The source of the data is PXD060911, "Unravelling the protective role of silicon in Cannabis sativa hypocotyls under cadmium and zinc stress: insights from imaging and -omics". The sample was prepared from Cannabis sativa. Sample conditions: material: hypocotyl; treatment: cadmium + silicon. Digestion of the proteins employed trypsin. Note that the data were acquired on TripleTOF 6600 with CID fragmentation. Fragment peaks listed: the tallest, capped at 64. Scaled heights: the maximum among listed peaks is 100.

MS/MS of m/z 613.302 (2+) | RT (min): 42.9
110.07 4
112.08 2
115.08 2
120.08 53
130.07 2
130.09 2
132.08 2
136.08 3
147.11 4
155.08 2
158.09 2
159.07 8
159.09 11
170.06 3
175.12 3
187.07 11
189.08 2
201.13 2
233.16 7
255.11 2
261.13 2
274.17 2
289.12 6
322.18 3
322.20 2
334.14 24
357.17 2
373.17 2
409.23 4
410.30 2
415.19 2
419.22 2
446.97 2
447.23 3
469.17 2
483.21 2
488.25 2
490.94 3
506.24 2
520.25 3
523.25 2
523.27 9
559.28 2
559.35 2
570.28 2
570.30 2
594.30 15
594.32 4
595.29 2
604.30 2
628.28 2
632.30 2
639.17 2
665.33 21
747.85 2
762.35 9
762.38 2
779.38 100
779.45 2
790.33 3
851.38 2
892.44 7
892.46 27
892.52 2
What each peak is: 175.12 y1 +R, 322.18 y2 +F, 409.23 y3 +S, 523.27 y4 +N, 594.30 y5 +A, 665.33 y6 +A, 779.38 y7 +N, 892.46 y8 +I, 187.07 b2 +DA, 334.14 b3 +F, 447.23 b4 +I, 632.30 b6 +NA, 158.09 y1-NH3, 506.24 y4-NH3, 762.35 y7-NH3, 159.07 a2, 604.30 precursor-H2O(2+), 120.08 immonium F
Top hit: DAFINAANSFR
Confidence: very strong
Mods: none
Elemental formula: C54H80N16O17
Monoisotopic mass: 1224.5887 Da
Intensity explained: 71%
Cleavages seen: 9 of 10
Species: Cannabis sativa
Measured neutral mass: 1224.589 Da